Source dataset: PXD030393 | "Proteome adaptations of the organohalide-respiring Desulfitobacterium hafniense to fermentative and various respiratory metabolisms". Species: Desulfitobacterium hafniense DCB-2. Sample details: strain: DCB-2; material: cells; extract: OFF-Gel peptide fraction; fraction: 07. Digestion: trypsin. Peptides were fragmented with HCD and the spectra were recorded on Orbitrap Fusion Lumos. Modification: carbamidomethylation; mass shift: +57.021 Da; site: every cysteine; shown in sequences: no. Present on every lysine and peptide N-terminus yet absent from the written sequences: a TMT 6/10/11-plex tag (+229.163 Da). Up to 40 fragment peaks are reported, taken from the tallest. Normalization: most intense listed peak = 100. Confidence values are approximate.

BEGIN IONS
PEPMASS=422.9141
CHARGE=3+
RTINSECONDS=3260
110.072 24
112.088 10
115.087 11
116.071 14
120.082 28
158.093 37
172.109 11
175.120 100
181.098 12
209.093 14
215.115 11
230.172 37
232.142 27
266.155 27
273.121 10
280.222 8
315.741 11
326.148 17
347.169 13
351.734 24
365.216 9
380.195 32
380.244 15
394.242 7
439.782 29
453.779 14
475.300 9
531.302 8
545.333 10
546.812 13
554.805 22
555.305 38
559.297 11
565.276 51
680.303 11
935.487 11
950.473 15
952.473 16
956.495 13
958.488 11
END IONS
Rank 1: KDGFADR
Certainty: 99%
Next best: none close
Modified residues: only the fixed ones
Calculated monoisotopic mass: 1265.7134 Da
Intensity explained: 46%
Cleavages seen: 5 of 6
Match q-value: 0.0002
From protein: Carbamoyl-phosphate synthase, large subunit (Dhaf_0352, B8G1P6)
Taxon: Desulfitobacterium hafniense
Residues the ladder does not order: A5-D6
Marked peaks:
mz,ion
175.120,y1
181.098,y3++
565.276,y5
680.303,y6
351.734,b2++
380.244,b3++
453.779,b4++
546.812,b6++
158.093,y1-NH3
273.121,y2-NH3
112.088,immonium R-NH3
120.082,immonium F
230.172,intact tag